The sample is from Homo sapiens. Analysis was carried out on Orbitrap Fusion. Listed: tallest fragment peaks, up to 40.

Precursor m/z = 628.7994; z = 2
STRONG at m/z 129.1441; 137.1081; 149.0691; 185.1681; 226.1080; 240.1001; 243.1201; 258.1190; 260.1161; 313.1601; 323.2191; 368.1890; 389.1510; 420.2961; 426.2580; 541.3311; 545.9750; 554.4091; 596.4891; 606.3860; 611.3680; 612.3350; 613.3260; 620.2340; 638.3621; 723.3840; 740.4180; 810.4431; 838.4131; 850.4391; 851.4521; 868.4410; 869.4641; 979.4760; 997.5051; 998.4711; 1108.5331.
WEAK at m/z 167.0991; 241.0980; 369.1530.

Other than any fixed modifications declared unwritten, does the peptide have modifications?
Yes. Mods: a heavy SILAC label on R10.

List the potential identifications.
MQEQQADLQR[+10.0083]
Assignment confidence: very strong, 99%
Competing matches: nothing close

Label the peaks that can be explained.
997.5051: y8+, 260.1161: b2+, 426.2580: y3+, 612.3350: y5+, 740.4180: y6+, 868.4410: y7+, 851.4521: y7-NH3+, 389.1510: b3+, 1108.5331: y9-NH3+, 979.4760: y8-H2O+, 850.4391: y7-H2O+, 723.3840: y6-NH3+

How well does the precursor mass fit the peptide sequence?
Since the calculated m/z is 628.8000, the error works out to -1.0 ppm.

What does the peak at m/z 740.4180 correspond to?
The peak at m/z 740.4180 comes from y6+, that is, the last 6 residues (QADLQR), charge 1+.

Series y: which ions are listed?
y3, y5, y6, y7 and y8.